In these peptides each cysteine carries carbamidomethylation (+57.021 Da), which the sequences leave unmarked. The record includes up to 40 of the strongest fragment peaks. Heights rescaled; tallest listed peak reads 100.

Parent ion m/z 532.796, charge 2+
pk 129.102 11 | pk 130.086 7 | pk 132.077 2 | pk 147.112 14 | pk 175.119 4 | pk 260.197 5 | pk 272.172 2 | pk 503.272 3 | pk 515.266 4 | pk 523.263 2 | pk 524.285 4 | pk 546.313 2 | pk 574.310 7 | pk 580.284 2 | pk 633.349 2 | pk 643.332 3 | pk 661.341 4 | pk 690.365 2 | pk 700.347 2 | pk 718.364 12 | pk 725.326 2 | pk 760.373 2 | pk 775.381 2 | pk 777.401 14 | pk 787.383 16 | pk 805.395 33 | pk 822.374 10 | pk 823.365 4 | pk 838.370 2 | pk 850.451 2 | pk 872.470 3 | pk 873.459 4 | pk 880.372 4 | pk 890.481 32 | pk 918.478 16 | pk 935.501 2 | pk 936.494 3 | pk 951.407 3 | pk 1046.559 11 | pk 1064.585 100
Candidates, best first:
  RQFAASGSLK (secure, 99%)
Chemical formula: C46H77N15O14
Backbone bonds with an ion: 6 of 9
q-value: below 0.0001
Protein: Sperm-associated antigen 6 (g.19714, A0A1B6F7E2)
Marked peaks:
pk 129.102 11 [y1-18] | pk 130.086 7 [y1-17] | pk 132.077 2 [unassigned] | pk 147.112 14 [y1] | pk 175.119 4 [unassigned] | pk 260.197 5 [y2] | pk 272.172 2 [unassigned] | pk 503.272 3 [b4] | pk 515.266 4 [unassigned] | pk 523.263 2 [unassigned] | pk 524.285 4 [p-17^2] | pk 546.313 2 [a5] | pk 574.310 7 [b5] | pk 580.284 2 [unassigned] | pk 633.349 2 [a6] | pk 643.332 3 [b6-18] | pk 661.341 4 [b6] | pk 690.365 2 [a7] | pk 700.347 2 [b7-18] | pk 718.364 12 [b7] | pk 725.326 2 [unassigned] | pk 760.373 2 [unassigned] | pk 775.381 2 [unassigned] | pk 777.401 14 [a8] | pk 787.383 16 [b8-18] | pk 805.395 33 [b8] | pk 822.374 10 [unassigned] | pk 823.365 4 [unassigned] | pk 838.370 2 [unassigned] | pk 850.451 2 [unassigned] | pk 872.470 3 [unassigned] | pk 873.459 4 [unassigned] | pk 880.372 4 [unassigned] | pk 890.481 32 [y9-18] | pk 918.478 16 [b9] | pk 935.501 2 [unassigned] | pk 936.494 3 [unassigned] | pk 951.407 3 [unassigned] | pk 1046.559 11 [unassigned] | pk 1064.585 100 [p]

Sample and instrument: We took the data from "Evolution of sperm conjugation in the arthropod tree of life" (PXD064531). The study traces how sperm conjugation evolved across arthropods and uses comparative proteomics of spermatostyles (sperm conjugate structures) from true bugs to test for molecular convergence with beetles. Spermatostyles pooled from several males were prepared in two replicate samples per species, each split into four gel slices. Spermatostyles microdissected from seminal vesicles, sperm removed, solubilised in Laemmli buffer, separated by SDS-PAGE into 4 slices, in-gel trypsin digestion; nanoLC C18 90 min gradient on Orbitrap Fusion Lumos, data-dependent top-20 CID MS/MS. Sample details: organism: Cuerna striata; material: spermatostyles (pooled from several males); extract: SDS-PAGE gel slice, in-gel tryptic digest; fraction: gel slice 2. Peptides were produced with trypsin as the protease. The peptides were measured on Orbitrap Fusion Lumos.